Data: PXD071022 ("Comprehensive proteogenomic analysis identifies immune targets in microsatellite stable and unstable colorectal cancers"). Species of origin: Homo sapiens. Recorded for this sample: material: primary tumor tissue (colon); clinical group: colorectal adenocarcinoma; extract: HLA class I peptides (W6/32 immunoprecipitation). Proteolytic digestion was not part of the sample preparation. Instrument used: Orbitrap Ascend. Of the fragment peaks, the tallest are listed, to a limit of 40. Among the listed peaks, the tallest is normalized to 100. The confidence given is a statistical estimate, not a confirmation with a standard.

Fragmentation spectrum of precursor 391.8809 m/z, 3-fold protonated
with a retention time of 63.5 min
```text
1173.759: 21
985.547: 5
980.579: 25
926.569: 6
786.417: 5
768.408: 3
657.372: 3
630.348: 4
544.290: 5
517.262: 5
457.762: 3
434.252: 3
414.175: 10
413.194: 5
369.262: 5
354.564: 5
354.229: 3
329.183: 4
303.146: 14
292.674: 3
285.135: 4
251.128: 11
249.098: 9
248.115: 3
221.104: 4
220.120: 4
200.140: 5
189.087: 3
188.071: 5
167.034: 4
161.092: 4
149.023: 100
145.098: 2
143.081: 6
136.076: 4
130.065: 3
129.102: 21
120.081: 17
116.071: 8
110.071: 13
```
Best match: STAKEIIQHF
Match confidence: 99%
Modifications: none; Theoretical neutral mass: 1172.6190 Da; Precursor mass error: +1.6 ppm; Bonds covered: 6 of 9; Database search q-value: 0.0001; Taxon: Homo sapiens; Precursor neutral mass: 1172.621 Da
Assignments:
```text
1173.759: 21 = ?
985.547: 5 = y8+
980.579: 25 = ?
926.569: 6 = ?
786.417: 5 = y6+
768.408: 3 = y6-H2O+
657.372: 3 = y5+
630.348: 4 = b6+
544.290: 5 = y4+
517.262: 5 = b5+
457.762: 3 = y7++
434.252: 3 = ?
414.175: 10 = y3-NH3+
413.194: 5 = y3-H2O+
369.262: 5 = ?
354.564: 5 = ?
354.229: 3 = ?
329.183: 4 = internal-AKE
303.146: 14 = y2+
292.674: 3 = ?
285.135: 4 = y2-H2O+
251.128: 11 = ?
249.098: 9 = ?
248.115: 3 = ?
221.104: 4 = ?
220.120: 4 = ?
200.140: 5 = ?
189.087: 3 = b2+
188.071: 5 = ?
167.034: 4 = ?
161.092: 4 = a2+
149.023: 100 = ?
145.098: 2 = ?
143.081: 6 = ?
136.076: 4 = ?
130.065: 3 = ?
129.102: 21 = ?
120.081: 17 = immonium F
116.071: 8 = ?
110.071: 13 = immonium H
```